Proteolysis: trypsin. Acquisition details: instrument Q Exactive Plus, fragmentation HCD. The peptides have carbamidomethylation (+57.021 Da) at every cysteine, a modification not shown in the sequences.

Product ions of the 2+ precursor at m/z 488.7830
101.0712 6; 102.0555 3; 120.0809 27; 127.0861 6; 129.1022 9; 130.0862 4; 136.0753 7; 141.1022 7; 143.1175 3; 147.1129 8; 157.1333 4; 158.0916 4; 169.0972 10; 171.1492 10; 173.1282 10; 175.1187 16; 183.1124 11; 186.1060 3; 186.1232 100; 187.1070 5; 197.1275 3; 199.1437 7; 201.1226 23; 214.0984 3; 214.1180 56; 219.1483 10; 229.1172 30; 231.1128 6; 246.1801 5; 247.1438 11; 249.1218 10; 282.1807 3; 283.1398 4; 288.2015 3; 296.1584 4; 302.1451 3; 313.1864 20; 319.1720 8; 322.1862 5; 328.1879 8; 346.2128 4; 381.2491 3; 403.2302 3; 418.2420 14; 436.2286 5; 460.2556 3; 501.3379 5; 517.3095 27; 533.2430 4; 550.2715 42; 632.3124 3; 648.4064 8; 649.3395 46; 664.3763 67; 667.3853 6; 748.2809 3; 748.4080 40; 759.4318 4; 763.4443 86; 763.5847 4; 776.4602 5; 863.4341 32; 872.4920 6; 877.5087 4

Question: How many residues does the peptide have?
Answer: Length: 9 residues.

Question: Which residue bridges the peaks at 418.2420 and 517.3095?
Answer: Gap: 99.0675 | Match: valine (V) | Residue mass: 99.0684

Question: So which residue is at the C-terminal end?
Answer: Arginine, written R.

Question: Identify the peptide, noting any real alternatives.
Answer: NVVFVVSGR
Chance of being right: 0.99

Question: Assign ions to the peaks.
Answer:
120.0809  Imm-F
158.0916  y1-NH3
169.0972  internal-VS-H2O
171.1492  internal-VV-CO
175.1187  y1
186.1232  a2
187.1070  internal-VS
199.1437  internal-VV
214.1180  b2
219.1483  internal-VF-CO
247.1438  internal-VF
296.1584  b3-NH3
302.1451  y3-NH3
313.1864  b3
319.1720  y3
346.2128  internal-VVF
418.2420  y4
460.2556  b4
517.3095  y5
664.3763  y6
763.4443  y7
Apparently also in the isolation window: LDVVNNFR, 2+, precursor 488.77. Ions: b2 229.1172, y2 322.1862, b3 328.1879, y3 436.2286, y4 550.2715, y5 649.3395, y6 748.4080, y7 863.4341